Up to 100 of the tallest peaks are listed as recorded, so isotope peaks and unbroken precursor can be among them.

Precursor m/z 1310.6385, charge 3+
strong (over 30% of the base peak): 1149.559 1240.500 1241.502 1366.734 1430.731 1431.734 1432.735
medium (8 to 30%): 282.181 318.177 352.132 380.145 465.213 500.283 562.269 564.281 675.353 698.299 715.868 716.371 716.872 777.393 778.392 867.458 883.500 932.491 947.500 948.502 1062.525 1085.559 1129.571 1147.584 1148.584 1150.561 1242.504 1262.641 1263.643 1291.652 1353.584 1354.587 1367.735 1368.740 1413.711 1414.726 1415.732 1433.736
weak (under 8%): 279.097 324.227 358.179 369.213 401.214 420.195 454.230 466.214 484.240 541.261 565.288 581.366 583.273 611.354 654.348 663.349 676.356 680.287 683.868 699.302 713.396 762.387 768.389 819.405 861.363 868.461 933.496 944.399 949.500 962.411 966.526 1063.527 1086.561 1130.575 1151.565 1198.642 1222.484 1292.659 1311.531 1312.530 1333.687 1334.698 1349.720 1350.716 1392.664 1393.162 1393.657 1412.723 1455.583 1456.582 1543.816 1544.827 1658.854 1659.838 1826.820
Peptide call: GFM(+15.99)PILSGIGSAPGIGEEDYTYDIPALSDGINVVM(+15.99)NGK
Estimated confidence: 0.99
PTMs: oxidation on M3 and oxidation on M35 | Elemental formula: C173H269N41O59S2 | Precursor mass error: +4.7 ppm | Backbone bonds with an ion: 20 of 37 | Species: Acetivibrio thermocellus | Order not fixed by the main ion series: G1-M3, P4-I5, G10-A12, P13-Y22, G30-I31, N36-K38
Marked peaks:
1430.731 y14
1431.734 y14 iso1
1366.734 y14-CH4SO
1432.735 y14 iso2
1149.559 y11
465.213 y4
564.281 y5
1367.735 y14-CH4SO iso1
715.868 y14 2+
777.393 y7
1150.561 y11 iso1
947.500 y9
716.371 y14 2+ iso1
352.132 b3
1147.584 b12
1414.726 y14-NH3 iso1
282.181 internal-IPA
380.145 internal-DYT
932.491 b9
318.177 y3
1129.571 b12-H2O
948.502 y9 iso1
1062.525 y10
1368.740 y14-CH4SO iso2
675.353 b6
1262.641 y12
1433.736 y14 iso3
1085.559 y11-CH4SO
716.872 y14 2+ iso2
1413.711 y14-NH3
562.269 b5
1415.732 y14-NH3 iso2
1148.584 b12 iso1
1263.643 y12 iso1
778.392 y7 iso1
883.500 y9-CH4SO
500.283 y5-CH4SO
484.240 internal-PALSD
713.396 y7-CH4SO
401.214 y4-CH4SO
1333.687 y13
583.273 internal-PGIGEE
933.496 b9 iso1
1130.575 b12-H2O iso1
358.179 internal-M(+15.99)PI
611.354 b6-CH4SO
1543.816 y15
1086.561 y11-CH4SO iso1
1151.565 y11 iso2
1412.723 y14-H2O
369.213 internal-PALS
454.230 internal-PGIGE
1198.642 y12-CH4SO
663.349 y6
565.288 y5 iso1
762.387 b7
1658.854 y16
683.868 y14-CH4SO 2+
581.366 internal-PILSGI
279.097 internal-DY
466.214 y4 iso1
1063.527 y10 iso1
676.356 b6 iso1
949.500 y9 iso2
1544.827 y15 iso1
324.227 internal-PIL
819.405 b8
1334.698 y13 iso1
541.261 internal-PALSDG

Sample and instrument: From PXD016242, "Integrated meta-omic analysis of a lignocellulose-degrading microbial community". The protease used was trypsin. The instrument in this experiment was Q Exactive; ions were fragmented by HCD.